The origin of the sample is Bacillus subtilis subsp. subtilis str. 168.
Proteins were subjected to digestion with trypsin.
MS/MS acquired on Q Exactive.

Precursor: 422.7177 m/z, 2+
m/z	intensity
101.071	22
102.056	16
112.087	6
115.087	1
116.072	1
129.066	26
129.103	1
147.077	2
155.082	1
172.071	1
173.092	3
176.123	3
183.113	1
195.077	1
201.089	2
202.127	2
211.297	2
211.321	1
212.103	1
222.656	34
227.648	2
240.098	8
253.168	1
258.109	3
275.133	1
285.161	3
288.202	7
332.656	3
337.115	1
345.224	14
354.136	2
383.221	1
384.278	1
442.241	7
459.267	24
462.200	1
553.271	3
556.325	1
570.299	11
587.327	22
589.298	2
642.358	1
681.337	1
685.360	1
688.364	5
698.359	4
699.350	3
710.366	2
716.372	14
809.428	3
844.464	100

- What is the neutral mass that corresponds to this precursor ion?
  843.421 Da, from (m/z − 1.00728) × 2.

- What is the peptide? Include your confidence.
  GAEQNGIR [99%]

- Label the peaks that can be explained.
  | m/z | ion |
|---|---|
| 101.07 | a2+ |
| 102.06 | Imm-E |
| 112.09 | Imm-R-NH3 |
| 129.07 | b2+ |
| 172.07 | NG internal |
| 173.09 | AE-CO internal |
| 201.09 | AE internal |
| 240.10 | b3-H2O+ |
| 258.11 | b3+ |
| 288.20 | y2+ |
| 345.22 | y3+ |
| 442.24 | y4-NH3+ |
| 459.27 | y4+ |
| 570.30 | y5-NH3+ |
| 587.33 | y5+ |
| 698.36 | y6-H2O+ |
| 699.35 | y6-NH3+ |
| 716.37 | y6+ |

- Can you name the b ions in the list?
  b2 and b3.

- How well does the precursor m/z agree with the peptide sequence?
  A theoretical m/z of 422.7172 puts the error at +1.1 ppm.

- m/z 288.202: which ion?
  m/z 288.202: y2+, the last 2 residues (IR), charge 1+.